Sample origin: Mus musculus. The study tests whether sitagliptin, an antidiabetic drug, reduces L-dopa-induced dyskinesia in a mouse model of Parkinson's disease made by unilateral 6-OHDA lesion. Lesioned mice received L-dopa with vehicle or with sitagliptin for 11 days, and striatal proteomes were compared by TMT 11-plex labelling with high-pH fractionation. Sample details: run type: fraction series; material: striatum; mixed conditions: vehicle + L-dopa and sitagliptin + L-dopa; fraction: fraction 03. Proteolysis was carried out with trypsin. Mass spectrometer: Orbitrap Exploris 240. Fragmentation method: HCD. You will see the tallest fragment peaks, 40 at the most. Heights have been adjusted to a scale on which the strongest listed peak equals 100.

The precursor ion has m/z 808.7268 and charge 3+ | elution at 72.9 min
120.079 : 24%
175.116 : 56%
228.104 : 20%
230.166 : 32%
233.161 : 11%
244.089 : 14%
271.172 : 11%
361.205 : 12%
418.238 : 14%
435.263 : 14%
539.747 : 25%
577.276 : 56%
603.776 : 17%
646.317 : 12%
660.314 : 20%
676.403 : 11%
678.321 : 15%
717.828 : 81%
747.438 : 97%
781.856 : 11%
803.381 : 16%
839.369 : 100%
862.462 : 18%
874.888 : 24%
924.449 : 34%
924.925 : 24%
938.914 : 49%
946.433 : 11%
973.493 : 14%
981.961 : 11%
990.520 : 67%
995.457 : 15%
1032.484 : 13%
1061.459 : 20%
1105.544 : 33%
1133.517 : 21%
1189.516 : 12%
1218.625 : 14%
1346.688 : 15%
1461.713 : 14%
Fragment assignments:
mz,ion
175.116,y1
435.263,y3
676.403,y5
747.438,y6
862.462,y7
990.520,y8
1105.544,y9
1218.625,y10
1346.688,y11
1461.713,y12
924.449,y15++
981.961,y16++
1032.484,y17++
361.205,b1
577.276,b3
678.321,b4
539.747,b7++
603.776,b8++
660.314,b9++
717.828,b10++
781.856,b11++
839.369,b12++
874.888,b13++
938.914,b14++
995.457,b15++
271.172,y2-NH3
418.238,y3-NH3
973.493,y8-NH3
946.433,b6-NH3
1061.459,b7-NH3
1189.516,b8-NH3
244.089,internal DQ
120.079,immonium F
230.166,intact tag
Candidate sequences: {"(tmt)-MTDTERDQIDQDAQIFIR": "99%"}
PTMs: a TMT 6/10/11-plex tag on the N-terminus
Elemental formula: C99[13C]4H167N28[15N]O36S
Error: -15.2 ppm
Matched intensity: 90%
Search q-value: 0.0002
Source protein: Syntaxin-18 (Stx18, Q8VDS8)
Protein's organism: Mus musculus
Observed mass: 2423.159 Da
Order not shown by the fragments: E5-R6, F16-I17